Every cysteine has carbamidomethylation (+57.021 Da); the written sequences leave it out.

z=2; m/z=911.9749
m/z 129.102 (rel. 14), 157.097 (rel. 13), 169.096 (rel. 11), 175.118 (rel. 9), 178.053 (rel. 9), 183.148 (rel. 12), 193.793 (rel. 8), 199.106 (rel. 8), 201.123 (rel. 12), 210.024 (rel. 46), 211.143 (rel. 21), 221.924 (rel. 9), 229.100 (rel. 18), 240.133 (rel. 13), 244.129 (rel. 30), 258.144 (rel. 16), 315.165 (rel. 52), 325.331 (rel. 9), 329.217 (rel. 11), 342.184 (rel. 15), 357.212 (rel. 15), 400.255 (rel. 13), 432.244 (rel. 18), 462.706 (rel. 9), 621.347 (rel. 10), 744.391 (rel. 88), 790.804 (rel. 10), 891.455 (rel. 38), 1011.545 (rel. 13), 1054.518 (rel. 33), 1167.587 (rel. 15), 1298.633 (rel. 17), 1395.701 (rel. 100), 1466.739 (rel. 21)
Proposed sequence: ISGVAPMLYFPTNPTSK
Posterior probability: 99%
Mods: none
Formula: C84H131N19O24S
Intensity explained: 74%
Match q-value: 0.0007
Neutral mass: 1821.935 Da
Order not fixed by the main ion series: I1-S2, M7-L8, P11-N13, P14-K17
Peak annotations:
y4	432.244
y7	744.391
y8	891.455
y9	1054.518
y11	1298.633
y12	1395.701
y13	1466.739
b2	201.123
b3	258.144
b4	357.212
y1-H2O	129.102
b3-H2O	240.133
a4	329.217
internal-GV	157.097
internal-AP	169.096
internal-PT	199.106
internal-PM	229.100
internal-SGV	244.129
internal-SGVA	315.165
internal-PML	342.184

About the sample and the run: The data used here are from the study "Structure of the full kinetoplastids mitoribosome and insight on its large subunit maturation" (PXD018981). Species in the dataset: Leishmania tarentolae and Trypanosoma cruzi cruzi. Proteins precipitated in cold ammonium acetate/methanol, digested with trypsin, analysed by nanoLC-MS/MS on a Q Exactive Plus with EASY-nanoLC 1000, label-free. enzyme=trypsin.